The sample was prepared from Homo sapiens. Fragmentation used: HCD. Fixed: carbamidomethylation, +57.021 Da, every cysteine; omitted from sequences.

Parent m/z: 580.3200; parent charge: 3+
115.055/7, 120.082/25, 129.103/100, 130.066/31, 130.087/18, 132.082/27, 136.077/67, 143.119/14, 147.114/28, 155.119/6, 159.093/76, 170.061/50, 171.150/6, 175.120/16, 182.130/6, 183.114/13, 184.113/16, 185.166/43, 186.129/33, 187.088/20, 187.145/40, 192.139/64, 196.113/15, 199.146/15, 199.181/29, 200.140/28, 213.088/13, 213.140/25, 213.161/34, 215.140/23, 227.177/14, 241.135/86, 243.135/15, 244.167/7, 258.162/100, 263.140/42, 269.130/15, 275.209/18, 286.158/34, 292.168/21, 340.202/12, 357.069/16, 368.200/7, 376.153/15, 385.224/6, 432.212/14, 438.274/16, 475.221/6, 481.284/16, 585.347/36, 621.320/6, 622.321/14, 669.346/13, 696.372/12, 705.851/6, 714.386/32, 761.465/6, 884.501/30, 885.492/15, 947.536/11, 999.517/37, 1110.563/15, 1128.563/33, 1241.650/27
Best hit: WVVLLEDGIEFYKK (prob. 0.99)
Modifications: none; Formula: C85H127N17O22; Theoretical neutral mass: 1737.9342 Da; Explained intensity: 44%; Protein: Pleckstrin (PLEK, P08567); Location: 25-38; Taxon: Homo sapiens
Annotated peaks:
115.055/7 [unassigned], 120.082/25 [immonium F], 129.103/100 [y1-H2O], 130.066/31 [unassigned], 130.087/18 [y1-NH3], 132.082/27 [unassigned], 136.077/67 [immonium Y], 143.119/14 [unassigned], 147.114/28 [y1], 155.119/6 [unassigned], 159.093/76 [immonium W], 170.061/50 [unassigned], 171.150/6 [unassigned], 175.120/16 [unassigned], 182.130/6 [unassigned], 183.114/13 [unassigned], 184.113/16 [unassigned], 185.166/43 [unassigned], 186.129/33 [unassigned], 187.088/20 [unassigned], 187.145/40 [unassigned], 192.139/64 [unassigned], 196.113/15 [unassigned], 199.146/15 [unassigned], 199.181/29 [unassigned], 200.140/28 [unassigned], 213.088/13 [unassigned], 213.140/25 [unassigned], 213.161/34 [unassigned], 215.140/23 [unassigned], 227.177/14 [unassigned], 241.135/86 [unassigned], 243.135/15 [unassigned], 244.167/7 [unassigned], 258.162/100 [a2], 263.140/42 [unassigned], 269.130/15 [unassigned], 275.209/18 [y2], 286.158/34 [b2], 292.168/21 [unassigned], 340.202/12 [unassigned], 357.069/16 [unassigned], 368.200/7 [unassigned], 376.153/15 [unassigned], 385.224/6 [b3], 432.212/14 [unassigned], 438.274/16 [y3], 475.221/6 [unassigned], 481.284/16 [unassigned], 585.347/36 [y4], 621.320/6 [y10²⁺], 622.321/14 [unassigned], 669.346/13 [unassigned], 696.372/12 [y5-H2O], 705.851/6 [unassigned], 714.386/32 [y5], 761.465/6 [unassigned], 884.501/30 [y7], 885.492/15 [unassigned], 947.536/11 [unassigned], 999.517/37 [y8], 1110.563/15 [y9-H2O], 1128.563/33 [y9], 1241.650/27 [y10]